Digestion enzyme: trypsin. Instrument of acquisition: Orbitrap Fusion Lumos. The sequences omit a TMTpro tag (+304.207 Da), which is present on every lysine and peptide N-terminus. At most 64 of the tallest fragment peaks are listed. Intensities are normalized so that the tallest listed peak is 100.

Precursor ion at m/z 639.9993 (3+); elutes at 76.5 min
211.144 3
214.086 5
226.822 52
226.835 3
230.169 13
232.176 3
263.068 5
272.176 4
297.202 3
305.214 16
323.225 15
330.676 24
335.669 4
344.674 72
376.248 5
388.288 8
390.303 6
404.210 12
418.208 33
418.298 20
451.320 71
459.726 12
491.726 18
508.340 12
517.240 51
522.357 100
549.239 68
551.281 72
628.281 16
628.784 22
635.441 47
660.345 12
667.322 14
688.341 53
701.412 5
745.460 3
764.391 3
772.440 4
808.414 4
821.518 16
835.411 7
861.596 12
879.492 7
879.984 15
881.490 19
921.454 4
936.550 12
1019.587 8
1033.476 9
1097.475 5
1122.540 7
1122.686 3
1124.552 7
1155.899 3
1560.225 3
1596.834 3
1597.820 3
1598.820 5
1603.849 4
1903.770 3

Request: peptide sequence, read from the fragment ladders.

The precursor appears at m/z 639.9993 with charge 3+; its neutral mass is 1916.976 Da.

Stepping through the y ions from the C-terminus, beginning from water plus a proton (19.018):
y1 451.320: +432.302 = K(+304.21)
y2 522.357: +71.037 = A
y3 635.441: +113.084 = L/I
y4 821.518: +186.077 = W
y5 936.550: +115.032 = D
Final y -> MH+: 981.43 = a stretch of undetermined residues

Take a proton (1.007) as the start and read the b series from the N-terminus:
b2 551.281: +550.274 = tentatively D + M, after taking off the terminal +304.21, order unknown
b3 688.341: +137.060 = H
b4 835.411: +147.070 = F
b6 1097.475: +262.064 = tentatively D + M(+15.99), or M + M, order unknown

Joining the ladders at b 835.411 and y 936.550: 147.03 = M(+15.99)

Sequence with mass gaps: (550.274 Da)HFM[+15.9949]DWLAK. Mass does not tell L from I, so L stands for either.

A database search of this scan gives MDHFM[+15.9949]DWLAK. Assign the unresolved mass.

550.274 = [+304.2071]-MD (calculated 550.275)
Total: 1916.977 Da calculated, 1916.976 Da from the precursor.

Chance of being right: 0.99
Peak identities:
m/z 263.068: internal M[+15.9949]D
m/z 305.214: tag ion
m/z 335.669: b3-18(2+)
m/z 344.674: b3(2+)
m/z 418.208: b4(2+)
m/z 451.320: y1
m/z 491.726: b5(2+)
m/z 522.357: y2
m/z 549.239: b6(2+)
m/z 551.281: b2
m/z 635.441: y3
m/z 660.345: a3
m/z 688.341: b3
m/z 821.518: y4
m/z 835.411: b4
m/z 936.550: y5
m/z 1019.587: y6-64
m/z 1033.476: b6-64
m/z 1097.475: b6